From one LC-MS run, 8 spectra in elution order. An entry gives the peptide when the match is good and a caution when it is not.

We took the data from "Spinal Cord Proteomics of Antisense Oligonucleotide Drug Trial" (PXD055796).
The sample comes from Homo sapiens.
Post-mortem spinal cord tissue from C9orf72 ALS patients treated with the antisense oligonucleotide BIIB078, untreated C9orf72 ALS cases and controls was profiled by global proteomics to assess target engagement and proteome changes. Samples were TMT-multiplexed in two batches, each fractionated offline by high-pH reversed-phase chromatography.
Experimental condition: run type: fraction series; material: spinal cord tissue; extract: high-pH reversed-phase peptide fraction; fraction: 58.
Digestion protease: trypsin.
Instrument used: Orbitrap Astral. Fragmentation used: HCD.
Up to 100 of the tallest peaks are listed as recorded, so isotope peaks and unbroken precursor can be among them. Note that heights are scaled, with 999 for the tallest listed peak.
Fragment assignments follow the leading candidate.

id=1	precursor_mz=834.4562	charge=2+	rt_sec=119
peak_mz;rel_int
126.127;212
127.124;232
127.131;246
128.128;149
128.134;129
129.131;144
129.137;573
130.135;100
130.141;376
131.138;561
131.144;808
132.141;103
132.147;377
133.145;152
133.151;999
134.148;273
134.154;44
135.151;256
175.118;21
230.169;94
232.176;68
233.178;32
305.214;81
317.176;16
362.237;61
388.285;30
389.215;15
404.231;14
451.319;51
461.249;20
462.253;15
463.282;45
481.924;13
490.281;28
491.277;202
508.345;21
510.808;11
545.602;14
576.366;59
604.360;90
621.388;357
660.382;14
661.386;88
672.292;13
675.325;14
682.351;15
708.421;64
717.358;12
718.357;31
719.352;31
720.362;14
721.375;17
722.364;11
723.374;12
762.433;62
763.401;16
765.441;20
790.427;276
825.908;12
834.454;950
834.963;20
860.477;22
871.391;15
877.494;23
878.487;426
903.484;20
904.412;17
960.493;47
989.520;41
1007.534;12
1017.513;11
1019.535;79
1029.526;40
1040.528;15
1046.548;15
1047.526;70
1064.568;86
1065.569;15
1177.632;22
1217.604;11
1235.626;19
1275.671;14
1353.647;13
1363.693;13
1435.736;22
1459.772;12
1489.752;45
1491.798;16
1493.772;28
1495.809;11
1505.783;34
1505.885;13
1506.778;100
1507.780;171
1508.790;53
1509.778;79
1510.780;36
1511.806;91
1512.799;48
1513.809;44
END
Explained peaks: reporter ion at 133.151 | p^2 at 834.454 | reporter ion at 131.144 | reporter ion at 129.137 | reporter ion at 131.138 | y6 at 878.487 | reporter ion at 132.147 | reporter ion at 130.141 | y3 at 621.388 | b5 at 790.427 | reporter ion at 134.148 | reporter ion at 135.151 | reporter ion at 127.131 | reporter ion at 127.124 | reporter ion at 126.127 | b2 at 491.277 | reporter ion at 133.145 | reporter ion at 128.128 | reporter ion at 129.131 | reporter ion at 128.134 | reporter ion at 132.141 | reporter ion at 130.135 | b3 at 604.360 | b4 at 661.386 | y8 at 1064.568 | intact tag at 305.214 | a8 at 1019.535 | b8 at 1047.526 | y4 at 708.421 | a5 at 762.433 | b1 at 362.237 | a3 at 576.366 | y1 at 451.319 | b7 at 960.493 | a2 at 463.282 | reporter ion at 134.154 | y7-H2O at 989.520 | b8-H2O at 1029.526 | y9 at 1177.632 | y6-H2O at 860.477 | y2 at 508.345 | p^2 isotope at 834.963 | b6 at 903.484 | y5 at 765.441 | y8 isotope at 1065.569 | y8-H2O at 1046.548 | y7 at 1007.534 | b10 at 1217.604
Leading candidate: (tmtpro)-GEIGEP(ox)GSP(ox)GK(tmtpro)
Posterior probability: 0.90
Competing matches: none
From protein: Collagen alpha-1(XXVIII) chain (COL28A1, Q2UY09)
Protein positions: 751-761
Precursor neutral mass: 1666.898 Da

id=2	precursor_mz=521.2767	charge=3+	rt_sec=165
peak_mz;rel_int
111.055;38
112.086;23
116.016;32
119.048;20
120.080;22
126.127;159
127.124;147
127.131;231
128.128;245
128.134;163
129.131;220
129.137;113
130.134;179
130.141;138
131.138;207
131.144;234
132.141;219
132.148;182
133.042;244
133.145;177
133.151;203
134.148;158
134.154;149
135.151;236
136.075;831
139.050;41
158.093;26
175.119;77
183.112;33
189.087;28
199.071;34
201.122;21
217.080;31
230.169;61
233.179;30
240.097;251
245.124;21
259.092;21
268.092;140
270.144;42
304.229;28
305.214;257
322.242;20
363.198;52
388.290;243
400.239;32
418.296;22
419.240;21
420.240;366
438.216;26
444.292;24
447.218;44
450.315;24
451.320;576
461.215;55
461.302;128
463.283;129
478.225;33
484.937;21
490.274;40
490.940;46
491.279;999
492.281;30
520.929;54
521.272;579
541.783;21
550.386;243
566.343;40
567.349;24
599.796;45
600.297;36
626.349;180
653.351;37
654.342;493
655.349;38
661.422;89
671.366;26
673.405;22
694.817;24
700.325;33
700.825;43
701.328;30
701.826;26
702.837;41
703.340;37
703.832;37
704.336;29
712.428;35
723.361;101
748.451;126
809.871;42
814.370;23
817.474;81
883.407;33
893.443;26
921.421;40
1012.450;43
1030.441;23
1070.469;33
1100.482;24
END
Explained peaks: b2 at 491.279 | imm Y at 136.075 | y1 at 451.320 | b3 at 654.342 | b1 at 420.240 | intact tag at 305.214 | reporter ion at 128.128 | imm C(cam) at 133.042 | y2 at 550.386 | reporter ion at 135.151 | reporter ion at 131.144 | reporter ion at 127.131 | reporter ion at 129.131 | reporter ion at 132.141 | reporter ion at 131.138 | reporter ion at 133.151 | reporter ion at 132.148 | a3 at 626.349 | reporter ion at 130.134 | reporter ion at 133.145 | reporter ion at 128.134 | reporter ion at 126.127 | reporter ion at 134.148 | reporter ion at 134.154 | reporter ion at 127.124 | reporter ion at 130.141 | a2 at 463.283 | y4 at 748.451 | reporter ion at 129.137 | y3 at 661.422 | b6 at 1012.450 | b3 isotope at 655.349 | SE(-h2o) internal at 199.071 | b5-H2O at 883.407 | b2 isotope at 492.281 | b4 at 814.370
Leading candidate: (tmtpro)-DAYC(cam)SE(-h2o)VK(tmtpro)
Posterior probability: 0.55
Competing matches: (tmtpro)-DAYC(cam)S(-h2o)EVK(tmtpro) - 0.35
Too few site-determining ions to place the modification firmly.
From protein: Microtubule-associated protein 1B (MAP1B, P46821)
Protein positions: 1225-1232
Precursor neutral mass: 1560.808 Da

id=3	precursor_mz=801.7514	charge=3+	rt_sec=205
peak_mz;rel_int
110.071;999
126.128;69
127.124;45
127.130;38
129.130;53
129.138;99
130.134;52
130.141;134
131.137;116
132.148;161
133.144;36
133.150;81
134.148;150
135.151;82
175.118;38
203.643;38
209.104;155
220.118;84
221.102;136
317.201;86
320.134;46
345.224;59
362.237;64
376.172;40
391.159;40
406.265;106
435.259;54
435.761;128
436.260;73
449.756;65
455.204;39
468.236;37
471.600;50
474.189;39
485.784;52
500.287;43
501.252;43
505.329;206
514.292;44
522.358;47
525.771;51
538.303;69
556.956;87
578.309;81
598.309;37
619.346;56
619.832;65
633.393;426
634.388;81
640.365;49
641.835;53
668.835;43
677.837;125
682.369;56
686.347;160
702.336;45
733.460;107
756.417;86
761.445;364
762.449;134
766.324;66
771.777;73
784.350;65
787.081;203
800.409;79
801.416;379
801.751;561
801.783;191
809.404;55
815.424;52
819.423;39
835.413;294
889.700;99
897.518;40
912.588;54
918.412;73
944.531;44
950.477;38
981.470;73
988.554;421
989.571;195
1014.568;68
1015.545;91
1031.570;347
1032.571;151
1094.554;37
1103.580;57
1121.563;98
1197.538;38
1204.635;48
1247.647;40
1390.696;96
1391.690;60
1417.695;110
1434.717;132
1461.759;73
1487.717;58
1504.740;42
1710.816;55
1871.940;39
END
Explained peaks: imm H at 110.071 | b3 at 633.393 | b4 at 761.445 | b2 at 505.329 | reporter ion at 132.148 | b10^2 at 686.347 | reporter ion at 134.148 | reporter ion at 130.141 | b4 isotope at 762.449 | b10-NH3^2 at 677.837 | reporter ion at 131.137 | b1 at 406.265 | reporter ion at 129.138 | reporter ion at 135.151 | reporter ion at 133.150 | b8^2 at 578.309 | reporter ion at 126.128 | b9-H2O^2 at 619.832 | b5^2 at 449.756 | y3 at 345.224 | reporter ion at 129.130 | reporter ion at 130.134 | reporter ion at 127.124 | y1 at 175.118 | reporter ion at 127.130 | reporter ion at 133.144
Leading candidate: (tmtpro)-TVQQHAGETDPVTTMRAVR with an M+2 precursor
Posterior probability: 0.90
Competing matches: none
From protein: Hydroxyacylglutathione hydrolase, mitochondrial (HAGH, Q16775)
Protein positions: 279-297
Precursor neutral mass: 2402.232 Da (M+2 peak)

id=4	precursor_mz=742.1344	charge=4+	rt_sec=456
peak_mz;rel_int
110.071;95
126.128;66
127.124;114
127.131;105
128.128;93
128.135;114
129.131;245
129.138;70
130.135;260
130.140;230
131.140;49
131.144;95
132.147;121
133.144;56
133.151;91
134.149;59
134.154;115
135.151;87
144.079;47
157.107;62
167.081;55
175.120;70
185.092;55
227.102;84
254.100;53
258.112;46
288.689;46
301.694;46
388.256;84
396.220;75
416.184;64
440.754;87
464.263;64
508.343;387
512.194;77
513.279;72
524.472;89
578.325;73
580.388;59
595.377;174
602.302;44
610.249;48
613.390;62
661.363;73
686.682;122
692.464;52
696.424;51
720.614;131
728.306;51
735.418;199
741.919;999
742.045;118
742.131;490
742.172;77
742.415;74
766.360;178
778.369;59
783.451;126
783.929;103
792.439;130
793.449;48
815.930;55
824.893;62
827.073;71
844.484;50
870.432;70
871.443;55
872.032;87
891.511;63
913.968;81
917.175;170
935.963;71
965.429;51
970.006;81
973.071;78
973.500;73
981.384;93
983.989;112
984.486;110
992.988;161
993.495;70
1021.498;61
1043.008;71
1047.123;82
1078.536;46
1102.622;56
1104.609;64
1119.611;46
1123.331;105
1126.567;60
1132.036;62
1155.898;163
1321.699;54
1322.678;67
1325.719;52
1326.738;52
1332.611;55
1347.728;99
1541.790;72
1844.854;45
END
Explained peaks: p^4 at 742.131 | y2 at 508.343 | reporter ion at 130.135 | reporter ion at 129.131 | reporter ion at 130.140 | b4 at 735.418 | y3 at 595.377 | b15^2 at 992.988 | b5 at 792.439 | y5 at 783.451 | reporter ion at 132.147 | reporter ion at 134.154 | reporter ion at 127.124 | reporter ion at 128.135 | b15-H2O^2 at 983.989 | b15-H2O^2 isotope at 984.486 | reporter ion at 127.131 | b10 at 1347.728 | reporter ion at 131.144 | imm H at 110.071 | reporter ion at 128.128 | reporter ion at 133.151 | y6^2 at 440.754 | reporter ion at 135.151 | b14^2 at 935.963 | b15^2 isotope at 993.495 | reporter ion at 129.138 | reporter ion at 126.128 | b6 at 891.511 | b18-H2O^2 at 1126.567 | reporter ion at 134.149 | reporter ion at 133.144 | y4 at 696.424 | reporter ion at 131.140 | y17-H2O^2 at 1078.536 | b8 at 1119.611
Leading candidate: (tmtpro)-TLTDGVLDIN(deam)HEQENTPSTSGK(tmtpro)
Posterior probability: 0.90
Competing matches: none
From protein: Liprin-alpha-1 (PPFIA1, Q13136)
Protein positions: 215-236
Precursor neutral mass: 2964.508 Da

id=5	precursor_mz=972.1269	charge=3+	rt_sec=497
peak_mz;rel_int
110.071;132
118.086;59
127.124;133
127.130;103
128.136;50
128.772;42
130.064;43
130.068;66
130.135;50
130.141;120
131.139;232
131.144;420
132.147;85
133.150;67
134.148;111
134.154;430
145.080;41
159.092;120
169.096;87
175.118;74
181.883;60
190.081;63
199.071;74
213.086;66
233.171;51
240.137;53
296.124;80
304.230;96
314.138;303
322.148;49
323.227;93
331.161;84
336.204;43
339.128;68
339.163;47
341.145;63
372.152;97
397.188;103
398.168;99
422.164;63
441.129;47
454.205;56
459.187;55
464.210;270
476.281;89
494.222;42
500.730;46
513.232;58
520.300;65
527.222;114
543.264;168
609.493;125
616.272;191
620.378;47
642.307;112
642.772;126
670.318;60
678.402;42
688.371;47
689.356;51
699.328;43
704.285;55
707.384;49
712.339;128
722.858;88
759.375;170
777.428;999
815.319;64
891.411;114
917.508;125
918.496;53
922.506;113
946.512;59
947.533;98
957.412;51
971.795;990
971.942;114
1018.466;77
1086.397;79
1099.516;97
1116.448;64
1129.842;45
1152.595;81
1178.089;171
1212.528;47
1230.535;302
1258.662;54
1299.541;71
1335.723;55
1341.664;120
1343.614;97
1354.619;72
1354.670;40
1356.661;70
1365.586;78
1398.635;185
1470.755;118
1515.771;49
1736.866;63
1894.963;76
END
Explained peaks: b4 at 777.428 | p^3 at 971.795 | reporter ion at 134.154 | reporter ion at 131.144 | PDT internal at 314.138 | y10 at 1230.535 | reporter ion at 131.139 | y12 at 1398.635 | reporter ion at 127.124 | y11-NH3^2 at 642.772 | imm W at 159.092 | reporter ion at 130.141 | y5-H2O at 642.307 | reporter ion at 134.148 | reporter ion at 127.130 | QDQ internal at 372.152 | reporter ion at 132.147 | PDT-H2O internal at 296.124 | y8 at 1018.466 | y1 at 175.118 | reporter ion at 133.150 | b2 at 520.300 | y9-NH3 at 1116.448 | PDQ internal at 341.145 | b9 at 1258.662 | APA internal at 240.137 | b3-NH3 at 689.356 | reporter ion at 128.136 | reporter ion at 130.135 | b11 at 1515.771 | y5-NH3^2 at 322.148 | y10-H2O at 1212.528 | b3-H2O at 688.371 | y8-H2O^2 at 500.730 | a3 at 678.402
Leading candidate: (tmtpro)-NTWAPAPDTWAPAPDQTEQDQNR with an M+1 precursor
Posterior probability: 0.90
Competing matches: none
From protein: Protein ILRUN (ILRUN, Q9H6K1)
Protein positions: 241-263
Precursor neutral mass: 2913.359 Da (M+1 peak)

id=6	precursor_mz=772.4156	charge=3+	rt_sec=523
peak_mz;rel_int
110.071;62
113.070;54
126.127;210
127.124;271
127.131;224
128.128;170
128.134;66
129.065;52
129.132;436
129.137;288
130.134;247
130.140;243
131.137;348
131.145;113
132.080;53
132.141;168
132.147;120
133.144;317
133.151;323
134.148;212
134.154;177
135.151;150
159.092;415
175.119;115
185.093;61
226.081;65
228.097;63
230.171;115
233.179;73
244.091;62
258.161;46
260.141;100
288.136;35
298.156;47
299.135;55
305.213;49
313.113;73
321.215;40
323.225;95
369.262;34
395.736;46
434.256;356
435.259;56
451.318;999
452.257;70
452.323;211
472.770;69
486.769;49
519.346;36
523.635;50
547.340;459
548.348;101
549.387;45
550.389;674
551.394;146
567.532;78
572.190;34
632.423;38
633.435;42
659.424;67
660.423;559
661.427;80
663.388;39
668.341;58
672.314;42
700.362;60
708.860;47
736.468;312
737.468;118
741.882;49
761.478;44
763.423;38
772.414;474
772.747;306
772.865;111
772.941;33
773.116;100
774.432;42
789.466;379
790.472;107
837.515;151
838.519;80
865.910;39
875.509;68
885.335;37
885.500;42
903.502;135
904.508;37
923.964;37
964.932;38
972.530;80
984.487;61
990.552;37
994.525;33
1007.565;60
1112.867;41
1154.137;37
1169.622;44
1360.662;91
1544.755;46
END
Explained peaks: y1 at 451.318 | y2 at 550.389 | b3 at 660.423 | b2 at 547.340 | reporter ion at 129.132 | imm W at 159.092 | b4 at 789.466 | b1 at 434.256 | reporter ion at 131.137 | reporter ion at 133.151 | reporter ion at 133.144 | y3 at 736.468 | reporter ion at 129.137 | reporter ion at 127.124 | reporter ion at 130.134 | reporter ion at 130.140 | reporter ion at 127.131 | reporter ion at 134.148 | y1 isotope at 452.323 | reporter ion at 126.127 | reporter ion at 134.154 | reporter ion at 128.128 | reporter ion at 132.141 | y4 at 837.515 | reporter ion at 135.151 | y2 isotope at 551.394 | b5 at 903.502 | reporter ion at 132.147 | y3 isotope at 737.468 | reporter ion at 131.145 | b4 isotope at 790.472 | b2 isotope at 548.348 | TW-CO internal at 260.141 | y4 isotope at 838.519 | b3 isotope at 661.427 | b6-H2O at 972.530 | a5 at 875.509 | reporter ion at 128.134 | EN-H2O internal at 226.081 | EN internal at 244.091 | b1 isotope at 435.259 | intact tag at 305.213 | b5-H2O at 885.500 | a3 at 632.423 | b13-NH3^2 at 923.964 | b5 isotope at 904.508 | b6 at 990.552 | a2 at 519.346 | TW internal at 288.136
Leading candidate: (tmtpro)-ELIENSRDDTTWVK(tmtpro) with an M+1 precursor
Posterior probability: 0.90
Competing matches: none
From protein: Microtubule-actin cross-linking factor 1, isoforms 6/7 (MACF1, O94854)
Protein positions: 2854-2867
Precursor neutral mass: 2314.225 Da (M+1 peak)

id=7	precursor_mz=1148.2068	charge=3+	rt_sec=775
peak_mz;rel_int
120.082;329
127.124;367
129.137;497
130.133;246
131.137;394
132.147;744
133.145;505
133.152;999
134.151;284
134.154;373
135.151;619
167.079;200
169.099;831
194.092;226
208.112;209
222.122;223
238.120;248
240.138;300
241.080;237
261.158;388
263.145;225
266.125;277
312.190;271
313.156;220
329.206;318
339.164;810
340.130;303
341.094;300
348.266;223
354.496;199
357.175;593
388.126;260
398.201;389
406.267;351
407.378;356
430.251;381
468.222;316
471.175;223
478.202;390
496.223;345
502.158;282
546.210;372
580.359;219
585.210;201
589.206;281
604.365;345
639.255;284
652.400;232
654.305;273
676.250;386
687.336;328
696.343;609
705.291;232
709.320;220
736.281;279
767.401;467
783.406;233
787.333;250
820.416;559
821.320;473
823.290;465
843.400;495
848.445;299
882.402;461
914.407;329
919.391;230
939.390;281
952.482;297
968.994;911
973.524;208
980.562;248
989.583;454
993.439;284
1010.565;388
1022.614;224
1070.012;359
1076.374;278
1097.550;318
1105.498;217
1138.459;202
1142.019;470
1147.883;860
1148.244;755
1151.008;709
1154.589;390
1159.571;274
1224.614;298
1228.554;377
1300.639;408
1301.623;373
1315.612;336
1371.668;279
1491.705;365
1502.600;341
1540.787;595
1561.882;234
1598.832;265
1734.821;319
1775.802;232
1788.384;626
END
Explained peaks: reporter ion at 133.152 | reporter ion at 132.147 | reporter ion at 135.151 | reporter ion at 133.145 | reporter ion at 129.137 | y14^2 at 882.402 | reporter ion at 131.137 | y10 at 1228.554 | reporter ion at 134.154 | reporter ion at 127.124 | y11 at 1315.612 | imm F at 120.082 | reporter ion at 134.151 | reporter ion at 130.133
Leading candidate: (tmtpro)-SSPDPTSTLSN(deam)TVSYERSTDGSFQDRFR
Posterior probability: 0.30
Competing matches: (tmtpro)-SSPDPTSTLSNTVSYERSTDGSFQ(deam)DRFR - 0.20; (tmtpro)-GYSISAGSDADTENEAVMSPEHAMRLWGR with an M+1 precursor - 0.15; (tmtpro)-SSPDPTSTLSNTVSYERSTDGSFQDRFR with an M+1 precursor - 0.10
Precursor neutral mass: 3441.599 Da

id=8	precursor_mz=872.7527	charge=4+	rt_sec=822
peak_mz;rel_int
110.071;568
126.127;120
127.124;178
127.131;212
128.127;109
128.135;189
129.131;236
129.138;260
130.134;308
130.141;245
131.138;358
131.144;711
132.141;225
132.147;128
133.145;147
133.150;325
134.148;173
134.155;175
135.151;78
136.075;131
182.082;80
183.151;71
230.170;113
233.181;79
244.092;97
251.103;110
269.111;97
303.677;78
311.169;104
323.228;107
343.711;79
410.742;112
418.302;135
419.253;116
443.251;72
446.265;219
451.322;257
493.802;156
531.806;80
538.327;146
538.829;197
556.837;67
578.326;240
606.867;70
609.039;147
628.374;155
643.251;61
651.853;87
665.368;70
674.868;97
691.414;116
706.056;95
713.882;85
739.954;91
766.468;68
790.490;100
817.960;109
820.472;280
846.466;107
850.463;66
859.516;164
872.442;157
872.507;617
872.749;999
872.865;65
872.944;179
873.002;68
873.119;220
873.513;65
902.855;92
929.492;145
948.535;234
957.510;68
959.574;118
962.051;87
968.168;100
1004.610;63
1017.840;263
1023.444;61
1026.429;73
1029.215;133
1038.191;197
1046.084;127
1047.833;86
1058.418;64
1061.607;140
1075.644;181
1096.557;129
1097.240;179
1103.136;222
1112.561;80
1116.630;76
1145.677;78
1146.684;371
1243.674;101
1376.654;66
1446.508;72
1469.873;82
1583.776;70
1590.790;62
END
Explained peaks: nothing assigned
Leading candidate: not identified
Precursor neutral mass: 3486.982 Da